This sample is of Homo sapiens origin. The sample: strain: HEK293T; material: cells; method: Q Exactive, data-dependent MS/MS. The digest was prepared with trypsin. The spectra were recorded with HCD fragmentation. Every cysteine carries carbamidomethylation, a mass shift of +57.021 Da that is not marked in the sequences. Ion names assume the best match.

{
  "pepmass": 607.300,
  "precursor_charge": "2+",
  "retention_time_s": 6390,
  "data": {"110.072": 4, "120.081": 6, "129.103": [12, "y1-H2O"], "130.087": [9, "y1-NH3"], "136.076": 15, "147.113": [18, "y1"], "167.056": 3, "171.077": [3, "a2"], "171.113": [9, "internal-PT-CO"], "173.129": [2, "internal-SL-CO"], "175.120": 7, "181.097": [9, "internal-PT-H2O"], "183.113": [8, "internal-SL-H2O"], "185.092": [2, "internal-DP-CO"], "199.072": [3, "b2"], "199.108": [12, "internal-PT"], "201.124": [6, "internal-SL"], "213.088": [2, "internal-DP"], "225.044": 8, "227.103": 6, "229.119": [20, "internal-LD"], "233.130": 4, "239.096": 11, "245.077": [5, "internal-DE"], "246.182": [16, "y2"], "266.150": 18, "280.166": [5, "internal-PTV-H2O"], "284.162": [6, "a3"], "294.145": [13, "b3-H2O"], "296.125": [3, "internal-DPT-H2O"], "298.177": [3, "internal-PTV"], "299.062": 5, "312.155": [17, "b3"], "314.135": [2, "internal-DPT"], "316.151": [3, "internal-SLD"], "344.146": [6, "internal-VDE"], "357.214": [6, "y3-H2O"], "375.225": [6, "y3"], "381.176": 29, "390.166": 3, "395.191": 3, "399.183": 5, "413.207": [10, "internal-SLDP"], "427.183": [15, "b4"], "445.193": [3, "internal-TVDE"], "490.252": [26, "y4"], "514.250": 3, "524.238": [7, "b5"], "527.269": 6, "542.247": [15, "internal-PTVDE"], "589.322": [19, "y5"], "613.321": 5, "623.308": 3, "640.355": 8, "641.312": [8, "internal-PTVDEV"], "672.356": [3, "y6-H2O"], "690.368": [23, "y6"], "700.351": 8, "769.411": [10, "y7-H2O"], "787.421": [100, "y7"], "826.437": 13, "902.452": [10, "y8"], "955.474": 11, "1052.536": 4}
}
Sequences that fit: {"[Gln->pyro-Glu]-QSLDPTVDEVK": "99%"}
Modified residues: cyclisation to pyroglutamate on the N-terminus; Monoisotopic mass: 1212.5874 Da; Protein match: Regulatory-associated protein of mTOR (RPTOR, Q8N122); Taxon: Homo sapiens
Another precursor seems to contribute: YPEWLQSHR, 2+, precursor 608.30. Ions: 175.120 is y1; 390.166 is b3; 527.269 is y4; 640.355 is y5; 826.437 is y6; 955.474 is y7; 1052.536 is y8